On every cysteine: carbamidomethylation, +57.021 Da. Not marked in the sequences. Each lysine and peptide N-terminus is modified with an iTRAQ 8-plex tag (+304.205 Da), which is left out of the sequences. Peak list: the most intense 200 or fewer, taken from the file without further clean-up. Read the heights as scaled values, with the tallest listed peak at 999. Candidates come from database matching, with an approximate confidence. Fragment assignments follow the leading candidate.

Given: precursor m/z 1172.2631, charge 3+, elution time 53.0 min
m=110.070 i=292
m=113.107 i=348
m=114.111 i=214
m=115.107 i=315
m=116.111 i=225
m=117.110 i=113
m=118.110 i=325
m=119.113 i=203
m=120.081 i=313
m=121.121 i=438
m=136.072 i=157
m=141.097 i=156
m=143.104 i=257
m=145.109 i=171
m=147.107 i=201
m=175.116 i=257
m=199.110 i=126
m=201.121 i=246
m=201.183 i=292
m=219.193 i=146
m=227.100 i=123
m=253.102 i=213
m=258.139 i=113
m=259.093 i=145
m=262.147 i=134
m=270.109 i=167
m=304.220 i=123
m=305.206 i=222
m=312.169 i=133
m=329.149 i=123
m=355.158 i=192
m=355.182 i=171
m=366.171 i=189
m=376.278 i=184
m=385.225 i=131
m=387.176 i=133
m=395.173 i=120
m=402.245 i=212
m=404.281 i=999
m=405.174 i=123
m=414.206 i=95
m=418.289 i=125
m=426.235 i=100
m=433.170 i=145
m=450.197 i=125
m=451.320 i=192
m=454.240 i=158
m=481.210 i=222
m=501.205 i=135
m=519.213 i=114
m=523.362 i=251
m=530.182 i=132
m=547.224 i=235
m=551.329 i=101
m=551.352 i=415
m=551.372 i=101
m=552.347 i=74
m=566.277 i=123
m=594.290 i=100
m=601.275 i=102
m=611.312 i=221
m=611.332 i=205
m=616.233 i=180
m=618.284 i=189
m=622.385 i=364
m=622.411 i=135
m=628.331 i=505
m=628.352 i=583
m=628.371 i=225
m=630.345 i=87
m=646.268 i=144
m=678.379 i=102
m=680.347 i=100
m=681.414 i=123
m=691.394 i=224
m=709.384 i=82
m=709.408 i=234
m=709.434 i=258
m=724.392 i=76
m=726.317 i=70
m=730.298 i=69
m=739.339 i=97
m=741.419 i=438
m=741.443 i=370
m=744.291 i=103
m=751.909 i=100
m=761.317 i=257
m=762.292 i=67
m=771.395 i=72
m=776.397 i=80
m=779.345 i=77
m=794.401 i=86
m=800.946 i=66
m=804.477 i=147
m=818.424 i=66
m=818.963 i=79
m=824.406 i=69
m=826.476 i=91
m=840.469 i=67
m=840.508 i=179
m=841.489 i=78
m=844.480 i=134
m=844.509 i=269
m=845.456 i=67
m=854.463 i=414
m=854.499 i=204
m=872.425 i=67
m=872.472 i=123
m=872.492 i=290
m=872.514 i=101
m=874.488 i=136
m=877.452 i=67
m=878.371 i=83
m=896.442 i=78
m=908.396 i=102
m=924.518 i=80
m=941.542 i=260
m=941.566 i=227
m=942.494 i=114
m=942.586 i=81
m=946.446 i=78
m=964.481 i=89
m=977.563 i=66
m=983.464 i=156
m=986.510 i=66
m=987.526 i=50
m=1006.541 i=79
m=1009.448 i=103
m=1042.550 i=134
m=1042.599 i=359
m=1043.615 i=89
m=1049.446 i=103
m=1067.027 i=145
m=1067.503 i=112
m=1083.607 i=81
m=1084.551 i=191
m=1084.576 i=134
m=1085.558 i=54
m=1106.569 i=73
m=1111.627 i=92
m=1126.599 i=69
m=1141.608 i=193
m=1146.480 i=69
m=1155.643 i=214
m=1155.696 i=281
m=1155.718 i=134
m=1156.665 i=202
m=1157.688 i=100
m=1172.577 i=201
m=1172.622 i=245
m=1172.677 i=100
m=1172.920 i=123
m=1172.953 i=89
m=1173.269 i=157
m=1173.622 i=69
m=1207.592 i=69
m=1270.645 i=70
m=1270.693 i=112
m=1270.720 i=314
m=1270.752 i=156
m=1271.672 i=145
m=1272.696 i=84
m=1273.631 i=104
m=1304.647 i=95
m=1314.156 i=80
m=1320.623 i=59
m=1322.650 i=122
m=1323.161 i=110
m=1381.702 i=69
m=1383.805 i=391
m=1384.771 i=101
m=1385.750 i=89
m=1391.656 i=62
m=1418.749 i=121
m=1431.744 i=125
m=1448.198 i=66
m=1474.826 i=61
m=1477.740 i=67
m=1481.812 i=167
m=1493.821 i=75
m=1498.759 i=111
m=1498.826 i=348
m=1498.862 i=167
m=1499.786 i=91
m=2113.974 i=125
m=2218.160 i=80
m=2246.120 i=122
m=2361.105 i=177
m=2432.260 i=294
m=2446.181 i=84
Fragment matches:
- y1, 175.116
- y3, 402.245
- y5, 628.331
- y6, 741.419
- y7, 840.508
- y8, 941.542
- y9, 1042.599
- y11, 1270.693
- y12, 1383.805
- y13, 1498.826
- y14++, 818.424
- y16++, 942.494
- y19++, 1106.569
- y22++, 1273.631
- b1, 404.281
- b2, 551.352
- b3, 622.385
- b4, 709.408
- b5, 872.492
- y3-NH3, 385.225
- y5-NH3, 611.312
- y6-NH3, 724.392
- y8-NH3, 924.518
- y13-NH3, 1481.812
- y21-H2O++, 1207.592
- b4-H2O, 691.394
- b5-H2O, 854.463
- b11-H2O, 1498.759
- b16-H2O, 2113.974
- a1, 376.278
- a2, 523.362
- a5, 844.480
- int(PEQ), 355.158
- int(DFTH), 501.205
- Imm-H, 110.070
- Imm-Y, 136.072
- reporter, 113.107
- reporter, 114.111
- reporter, 115.107
- reporter, 116.111
- reporter, 117.110
- reporter, 118.110
- reporter, 119.113
- reporter, 121.121
Match: VFASYPNGYNVDFTHDIDLTTVLPEQVR
Chance of being right: 99%
Precursor mass error: -1.4 ppm | Matched intensity: 36% | Cleavages seen: 19 of 27 | Organism: Arachis hypogaea | Measured neutral mass: 3513.767 Da

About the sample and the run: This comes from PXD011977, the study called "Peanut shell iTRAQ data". The sample was taken from Arachis hypogaea. Conditions of this sample: run type: fraction series; material: shell; extract: high-pH reversed-phase peptide fraction; itraq channels: mixed treatment conditions. The proteins underwent trypsin digestion. Run on TripleTOF 5600.